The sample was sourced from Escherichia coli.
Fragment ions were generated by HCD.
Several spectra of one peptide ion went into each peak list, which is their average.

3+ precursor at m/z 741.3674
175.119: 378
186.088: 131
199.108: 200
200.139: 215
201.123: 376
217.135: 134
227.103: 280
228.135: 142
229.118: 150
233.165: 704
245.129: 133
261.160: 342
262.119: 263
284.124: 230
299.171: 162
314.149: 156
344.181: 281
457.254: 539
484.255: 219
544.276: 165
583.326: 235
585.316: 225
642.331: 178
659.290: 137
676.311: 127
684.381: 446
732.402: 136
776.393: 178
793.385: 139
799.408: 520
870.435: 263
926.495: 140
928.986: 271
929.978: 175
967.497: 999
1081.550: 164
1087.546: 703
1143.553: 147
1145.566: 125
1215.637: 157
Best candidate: QSPFSFVLSF[Deamidated]NPADVQPNAR
Assignment confidence: 90%
Mods: deamidation on F10
Theoretical neutral mass: 2221.0804 Da
Explained intensity: 40%
Cleavages seen: 9 of 19
Protein: Uncharacterized lipoprotein YbaY (ybaY, P77717)
Protein's organism: Escherichia coli
Order taken from the database: Q1-V7, L8-F10, P17-A19
Identified fragments: y1+ (175.119); internal PAD (284.124); y4+ (457.254); y9++ (484.255); y5+ (585.316); b6-H2O+ (676.311); y6+ (684.381); b7+ (793.385); y7+ (799.408); y8+ (870.435); y9+ (967.497); y10+ (1081.550)